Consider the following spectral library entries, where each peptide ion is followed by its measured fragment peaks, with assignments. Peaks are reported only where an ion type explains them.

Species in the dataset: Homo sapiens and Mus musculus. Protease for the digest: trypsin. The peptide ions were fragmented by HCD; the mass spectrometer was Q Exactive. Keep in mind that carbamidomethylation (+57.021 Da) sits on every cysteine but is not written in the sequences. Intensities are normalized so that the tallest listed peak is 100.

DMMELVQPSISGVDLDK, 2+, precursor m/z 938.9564
'104.053': 6 = Imm-M
'147.113': 4 = y(1)
'219.080': 15 = a(2)
'226.119': 11 = int. QP
'228.135': 3 = int. VQ
'243.133': 5 = int. EL
'247.075': 39 = b(2)
'261.090': 32 = int. ME
'262.140': 6 = y(2)
'263.088': 3 = int. MM
'325.186': 4 = int. VQP
'374.175': 22 = int. MEL
'375.225': 6 = y(3)
'378.115': 26 = b(3)
'392.131': 7 = int. MME
'472.243': 3 = y(4)-H2O
'473.243': 4 = int. MELV
'479.162': 5 = a(4)
'490.253': 15 = y(4)
'505.216': 4 = int. MMEL
'507.158': 49 = b(4)
'541.302': 3 = int. PSISGV
'570.801': 4 = y(11)-H2O++
'592.245': 6 = a(5)
'602.230': 4 = b(5)-H2O
'620.241': 32 = b(5)
'646.341': 9 = y(6)
'719.309': 11 = b(6)
'733.373': 18 = y(7)
'846.454': 4 = y(8)
'933.488': 6 = y(9)
'1012.529': 7 = y(10)-H2O
'1030.542': 100 = y(10)
'1140.591': 11 = y(11)-H2O
'1141.576': 40 = y(11)-NH3
'1158.599': 13 = y(11)
'1257.668': 21 = y(12)
'1370.757': 7 = y(13)
Match confidence: 0.99

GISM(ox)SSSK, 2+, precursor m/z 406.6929
'129.102': 22 = y(1)-H2O
'130.087': 9 = y(1)-NH3
'143.118': 100 = a(2)
'147.113': 18 = y(1)
'171.113': 8 = b(2)
'234.145': 5 = y(2)
'258.145': 5 = b(3)
'321.177': 4 = y(3)
'578.278': 28 = y(6)-CH4SO
'642.276': 28 = y(6)
Match confidence: 0.90

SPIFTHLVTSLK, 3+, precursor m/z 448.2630
'110.071': 40 = Imm-H
'120.081': 41 = Imm-F
'129.102': 53 = y(1)-H2O
'130.086': 47 = y(1)-NH3
'147.113': 73 = y(1)
'157.097': 100 = a(2)
'173.128': 12 = int. VT-CO
'183.149': 81 = int. PI-CO
'185.092': 47 = b(2)
'201.123': 9 = int. VT
'211.144': 30 = int. PI
'221.129': 11 = int. FT-CO
'233.165': 32 = int. IF-CO
'239.114': 15 = int. TH
'249.124': 10 = int. FT
'251.151': 9 = int. HL
'260.197': 18 = y(2)
'261.160': 21 = int. IF
'298.176': 6 = b(3)
'342.179': 7 = b(6)++
'347.230': 17 = y(3)
'352.199': 10 = int. THL
'368.172': 7 = int. FTH-H2O
'386.183': 16 = int. FTH
'399.248': 70 = y(7)++
'419.252': 72 = y(11)+++
'440.764': 7 = y(8)-H2O++
'514.303': 10 = y(9)-H2O++
'523.306': 64 = y(9)++
'547.345': 51 = y(5)
'570.843': 11 = y(10)-H2O++
'579.849': 44 = y(10)++
'596.320': 14 = int. PIFTH
'628.370': 8 = y(11)++
'660.429': 55 = y(6)
'797.490': 24 = y(7)
'898.536': 27 = y(8)
'1045.608': 13 = y(9)
Match confidence: 0.99